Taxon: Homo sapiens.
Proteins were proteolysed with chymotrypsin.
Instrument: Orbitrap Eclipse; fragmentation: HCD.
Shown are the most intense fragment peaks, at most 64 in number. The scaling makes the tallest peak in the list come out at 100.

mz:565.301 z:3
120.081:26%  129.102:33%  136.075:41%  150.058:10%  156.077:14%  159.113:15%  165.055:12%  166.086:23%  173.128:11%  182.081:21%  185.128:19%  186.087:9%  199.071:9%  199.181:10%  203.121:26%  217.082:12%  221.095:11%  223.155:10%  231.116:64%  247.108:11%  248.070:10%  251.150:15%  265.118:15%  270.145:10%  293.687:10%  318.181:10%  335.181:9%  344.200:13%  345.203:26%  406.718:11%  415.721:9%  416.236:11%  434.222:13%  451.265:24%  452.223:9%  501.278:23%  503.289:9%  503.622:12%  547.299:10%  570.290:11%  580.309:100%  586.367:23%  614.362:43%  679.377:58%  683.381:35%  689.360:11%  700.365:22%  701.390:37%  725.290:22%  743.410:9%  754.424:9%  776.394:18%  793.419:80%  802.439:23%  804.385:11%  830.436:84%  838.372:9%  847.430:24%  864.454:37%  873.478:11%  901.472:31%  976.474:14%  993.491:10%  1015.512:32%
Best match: TGRVSLSEANVERLY [99%]
Modifications: none; Explained intensity: 60%; Bonds covered: 10 of 14; Source protein: Kelch repeat and BTB domain-containing protein 6 (KBTBD6, Q86V97); Location: 131-145; Order not shown by the fragments: T1-S5
Labelled peaks: 136.075 = imm. Y, 182.081 = y_1, 186.087 = AN internal, 199.071 = SE-H2O internal, 217.082 = SE internal, 406.718 = b_8-H2O(2+), 415.721 = b_8(2+), 451.265 = y_3, 501.278 = b_5, 580.309 = y_4, 586.367 = a_6, 614.362 = b_6, 679.377 = y_5, 683.381 = b_7-H2O, 700.365 = b_13(2+), 701.390 = b_7, 776.394 = y_6-NH3, 793.419 = y_6, 802.439 = a_8, 830.436 = b_8, 847.430 = y_7-NH3, 864.454 = y_7, 873.478 = a_9, 901.472 = b_9, 976.474 = y_8-NH3, 993.491 = y_8, 1015.512 = b_10